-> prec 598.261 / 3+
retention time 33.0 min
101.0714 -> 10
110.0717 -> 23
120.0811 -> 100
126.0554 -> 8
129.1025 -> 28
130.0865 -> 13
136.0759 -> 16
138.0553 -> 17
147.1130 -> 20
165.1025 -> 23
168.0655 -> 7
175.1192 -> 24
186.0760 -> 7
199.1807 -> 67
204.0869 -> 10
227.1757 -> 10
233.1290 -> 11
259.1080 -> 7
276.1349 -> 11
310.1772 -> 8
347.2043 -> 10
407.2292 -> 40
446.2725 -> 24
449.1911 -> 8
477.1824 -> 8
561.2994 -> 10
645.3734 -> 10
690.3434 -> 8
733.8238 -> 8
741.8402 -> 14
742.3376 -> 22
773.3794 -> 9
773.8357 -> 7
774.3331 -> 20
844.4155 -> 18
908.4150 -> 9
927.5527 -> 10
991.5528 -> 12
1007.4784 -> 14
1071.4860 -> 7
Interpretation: FQEEM[Oxidation]DTVM[Oxidation]KDPYK (very likely)
Theoretical neutral mass: 1791.7695 Da | Matched intensity: 37% | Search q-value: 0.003 | Protein: Nucleolar GTP-binding protein 2 (GNL2, Q13823) | Location: 95-108 | Neutral mass: 1791.761 Da
Peak annotations:
101.0714 -> 10 = immonium Q
110.0717 -> 23 = ?
120.0811 -> 100 = immonium F
126.0554 -> 8 = ?
129.1025 -> 28 = y1-H2O
130.0865 -> 13 = y1-NH3
136.0759 -> 16 = immonium Y
138.0553 -> 17 = ?
147.1130 -> 20 = y1
165.1025 -> 23 = ?
168.0655 -> 7 = ?
175.1192 -> 24 = ?
186.0760 -> 7 = ?
199.1807 -> 67 = ?
204.0869 -> 10 = ?
227.1757 -> 10 = ?
233.1290 -> 11 = ?
259.1080 -> 7 = b2-NH3
276.1349 -> 11 = b2
310.1772 -> 8 = y2
347.2043 -> 10 = ?
407.2292 -> 40 = y3
446.2725 -> 24 = ?
449.1911 -> 8 = ?
477.1824 -> 8 = ?
561.2994 -> 10 = ?
645.3734 -> 10 = ?
690.3434 -> 8 = ?
733.8238 -> 8 = ?
741.8402 -> 14 = ?
742.3376 -> 22 = ?
773.3794 -> 9 = ?
773.8357 -> 7 = ?
774.3331 -> 20 = ?
844.4155 -> 18 = ?
908.4150 -> 9 = ?
927.5527 -> 10 = ?
991.5528 -> 12 = ?
1007.4784 -> 14 = ?
1071.4860 -> 7 = ?

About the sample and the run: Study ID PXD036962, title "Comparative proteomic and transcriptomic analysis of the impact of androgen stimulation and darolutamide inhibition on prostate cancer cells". Sample origin: Homo sapiens. Sample details: strain: VCaP; material: prostate cancer cell line. Protein cleavage by trypsin. MS2 spectra: HCD, acquired on Q Exactive Plus.